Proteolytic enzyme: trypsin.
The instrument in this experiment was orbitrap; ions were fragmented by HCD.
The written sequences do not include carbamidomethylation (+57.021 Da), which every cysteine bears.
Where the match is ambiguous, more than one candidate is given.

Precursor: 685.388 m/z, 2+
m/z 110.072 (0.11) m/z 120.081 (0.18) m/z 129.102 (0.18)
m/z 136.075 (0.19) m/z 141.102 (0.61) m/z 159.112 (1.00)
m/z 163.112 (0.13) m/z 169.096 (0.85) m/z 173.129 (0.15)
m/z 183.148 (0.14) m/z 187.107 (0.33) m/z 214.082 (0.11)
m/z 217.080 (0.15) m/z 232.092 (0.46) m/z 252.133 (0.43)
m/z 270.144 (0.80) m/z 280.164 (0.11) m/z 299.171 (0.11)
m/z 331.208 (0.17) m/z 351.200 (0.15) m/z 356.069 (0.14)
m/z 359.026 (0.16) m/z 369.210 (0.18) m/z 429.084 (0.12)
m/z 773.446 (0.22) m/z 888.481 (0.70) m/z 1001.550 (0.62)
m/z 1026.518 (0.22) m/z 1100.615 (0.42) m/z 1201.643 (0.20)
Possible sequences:
#1 PATVLDSILEGVR (very high, 99%)
Chemical formula: C60H104N16O20
Theoretical neutral mass: 1368.7613 Da
Share of listed intensity explained: 55%
Bond coverage: 6 of 12
Measured neutral mass: 1368.761 Da
Peptide ends: one end was not made by the enzyme
Explained peaks: b2 (169.096); b3 (270.144); y8 (888.481); y9 (1001.550); a2 (141.102); b3-18 (252.133); y10 (1100.615); y7 (773.446); b4 (369.210); y3 (331.208); b4-18 (351.200)